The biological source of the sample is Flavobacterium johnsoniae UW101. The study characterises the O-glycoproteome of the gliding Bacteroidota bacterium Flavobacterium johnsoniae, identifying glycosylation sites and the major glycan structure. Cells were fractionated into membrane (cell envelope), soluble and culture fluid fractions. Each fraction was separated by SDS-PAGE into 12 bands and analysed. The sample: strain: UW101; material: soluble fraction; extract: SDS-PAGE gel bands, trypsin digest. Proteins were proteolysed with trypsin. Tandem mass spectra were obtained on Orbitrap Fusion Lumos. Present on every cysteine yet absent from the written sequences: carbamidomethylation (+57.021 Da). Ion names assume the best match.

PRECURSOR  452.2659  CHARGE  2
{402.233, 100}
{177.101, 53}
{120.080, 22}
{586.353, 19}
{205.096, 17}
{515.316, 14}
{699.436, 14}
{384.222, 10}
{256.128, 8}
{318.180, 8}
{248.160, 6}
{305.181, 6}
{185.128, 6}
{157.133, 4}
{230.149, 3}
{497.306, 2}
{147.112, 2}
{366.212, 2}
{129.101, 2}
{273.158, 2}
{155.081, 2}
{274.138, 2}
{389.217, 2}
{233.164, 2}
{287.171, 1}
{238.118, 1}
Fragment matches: 147.112 = y1+ +K | 248.160 = y2+ +T | 305.181 = y3+ +G | 402.233 = y4+ +P | 515.316 = y5+ +I | 586.353 = y6+ +A | 699.436 = y7+ +L | 205.096 = b2+ +GF | 318.180 = b3+ +L | 389.217 = b4+ +A | 129.101 = y1-H2O+ | 230.149 = y2-H2O+ | 287.171 = y3-H2O+ | 384.222 = y4-H2O+ | 497.306 = y5-H2O+ | 177.101 = a2+ | 155.081 = internal PG | 157.133 = internal LA-CO | 185.128 = internal LA | 238.118 = internal PGT-H2O | 256.128 = internal PGT | 120.080 = immonium F
Best match: GFLAIPGTK
Certainty: 0.99
Mods: none
Molecular formula: C43H70N10O11
Theoretical neutral mass: 902.5226 Da
Error: -5.9 ppm
Share of listed intensity explained: 97%
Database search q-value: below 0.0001
Order not shown by the fragments: G1-F2